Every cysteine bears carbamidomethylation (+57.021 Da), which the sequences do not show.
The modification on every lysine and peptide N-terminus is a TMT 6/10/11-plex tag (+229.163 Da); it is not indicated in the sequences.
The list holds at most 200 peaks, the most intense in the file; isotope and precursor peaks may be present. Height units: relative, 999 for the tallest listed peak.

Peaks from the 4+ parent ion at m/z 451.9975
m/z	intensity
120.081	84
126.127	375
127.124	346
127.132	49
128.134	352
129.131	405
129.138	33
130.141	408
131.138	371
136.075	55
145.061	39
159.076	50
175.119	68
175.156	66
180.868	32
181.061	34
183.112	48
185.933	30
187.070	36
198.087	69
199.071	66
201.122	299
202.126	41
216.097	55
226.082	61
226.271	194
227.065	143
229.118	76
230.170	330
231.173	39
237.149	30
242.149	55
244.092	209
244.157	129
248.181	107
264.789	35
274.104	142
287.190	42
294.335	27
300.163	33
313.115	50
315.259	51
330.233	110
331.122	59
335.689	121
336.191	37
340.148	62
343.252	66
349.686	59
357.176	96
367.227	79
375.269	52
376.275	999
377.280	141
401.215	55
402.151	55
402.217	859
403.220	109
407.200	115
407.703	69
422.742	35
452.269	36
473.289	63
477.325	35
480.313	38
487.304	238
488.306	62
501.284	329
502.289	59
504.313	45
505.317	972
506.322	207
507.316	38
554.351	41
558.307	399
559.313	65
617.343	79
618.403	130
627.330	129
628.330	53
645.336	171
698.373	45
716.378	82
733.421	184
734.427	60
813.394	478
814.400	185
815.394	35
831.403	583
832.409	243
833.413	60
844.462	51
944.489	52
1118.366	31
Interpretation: GDVGSADIQDLEK
Probability: 99%
PTMs: only the fixed ones | Monoisotopic mass: 1803.9620 Da | Precursor mass error: -0.6 ppm | Species: Homo sapiens
Annotated peaks:
126.127	tag reporter
127.124	tag reporter
127.132	tag reporter
128.134	tag reporter
129.131	tag reporter
129.138	tag reporter
130.141	tag reporter
131.138	tag reporter
145.061	internal GS
159.076	internal SA
187.070	internal AD
198.087	internal GSA-H2O
201.122	internal DI-CO
202.126	internal DI-CO M+1
216.097	internal GSA
229.118	internal DI
230.170	intact tag
231.173	intact tag M+1
242.149	internal IQ
244.092	internal QD
244.157	y2-H2O++
274.104	internal SAD
287.190	b1
331.122	internal GSAD
357.176	internal DIQ
376.275	y1
377.280	y1 M+1
402.217	b2
403.220	b2 M+1
422.742	y5-NH3++
473.289	a3
487.304	y2-H2O
488.306	y2-H2O M+1
501.284	b3
502.289	b3 M+1
505.317	y2
506.322	y2 M+1
558.307	b4
559.313	b4 M+1
617.343	a5
618.403	y3
627.330	b5-H2O
628.330	b5-H2O M+1
645.336	b5
698.373	b6-H2O
716.378	b6
733.421	y4
734.427	y4 M+1
813.394	b7-H2O
814.400	b7-H2O M+1
831.403	b7
832.409	b7 M+1
833.413	b7 M+2
844.462	y5-NH3
944.489	b8

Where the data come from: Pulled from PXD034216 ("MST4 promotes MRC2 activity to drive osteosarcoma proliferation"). The sample analysed here came from Homo sapiens. Recorded for this sample: strain: SaOS-2; material: osteosarcoma cells; tmt mix: MST4 overexpression and empty vector control, three replicates each. The digesting enzyme was trypsin. Fragmentation by HCD; spectra measured on Orbitrap Fusion.